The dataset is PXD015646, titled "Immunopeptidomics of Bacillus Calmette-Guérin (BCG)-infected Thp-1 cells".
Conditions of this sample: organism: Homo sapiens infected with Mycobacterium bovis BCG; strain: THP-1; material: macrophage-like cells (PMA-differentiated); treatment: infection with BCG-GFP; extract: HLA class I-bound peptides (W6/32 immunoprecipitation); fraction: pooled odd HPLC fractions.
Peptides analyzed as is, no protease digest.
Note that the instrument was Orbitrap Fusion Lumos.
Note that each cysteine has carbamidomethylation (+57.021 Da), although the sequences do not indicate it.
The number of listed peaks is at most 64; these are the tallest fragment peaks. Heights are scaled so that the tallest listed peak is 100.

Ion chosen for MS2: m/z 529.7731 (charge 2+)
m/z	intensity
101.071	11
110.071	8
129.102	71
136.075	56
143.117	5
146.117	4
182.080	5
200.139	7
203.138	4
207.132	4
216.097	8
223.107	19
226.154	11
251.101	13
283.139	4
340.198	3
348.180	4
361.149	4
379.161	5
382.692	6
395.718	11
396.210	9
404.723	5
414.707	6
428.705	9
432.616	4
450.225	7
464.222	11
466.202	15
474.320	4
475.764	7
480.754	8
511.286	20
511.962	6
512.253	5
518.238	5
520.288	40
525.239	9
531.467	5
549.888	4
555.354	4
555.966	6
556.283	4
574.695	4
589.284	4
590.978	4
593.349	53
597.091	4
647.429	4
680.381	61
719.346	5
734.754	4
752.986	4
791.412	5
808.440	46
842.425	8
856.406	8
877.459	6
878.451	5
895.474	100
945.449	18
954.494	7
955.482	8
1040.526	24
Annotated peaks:
| m/z | ion |
|---|---|
| 203.138 | y2+ +AL |
| 340.198 | y3+ +H |
| 593.349 | y5+ +PR |
| 680.381 | y6+ +S |
| 808.440 | y7+ +Q |
| 404.723 | y7++ |
| 895.474 | y8+ +S |
| 251.101 | b2+ +YS |
| 379.161 | b3+ +Q |
| 719.346 | b6+ +SPR |
| 856.406 | b7+ +H |
| 428.705 | b7++ |
| 464.222 | b8++ +A |
| 791.412 | y7-NH3+ |
| 395.718 | y7-H2O++ |
| 396.210 | y7-NH3++ |
| 877.459 | y8-H2O+ |
| 878.451 | y8-NH3+ |
| 361.149 | b3-H2O+ |
| 223.107 | a2+ |
| 216.097 | int(SQ) |
| 101.071 | imm(Q) |
| 110.071 | imm(H) |
| 136.075 | imm(Y) |
Possible peptides: {"YSQSPRHAL": "99%"}
Modified residues: none
Molecular formula: C46H71N15O14
Bond coverage: 7 of 8
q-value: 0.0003
Protein match: USP6 N-terminal-like protein (USP6NL, Q92738)
Residues: 573-581
Measured neutral mass: 1057.532 Da
Order not fixed by the main ion series: P5-R6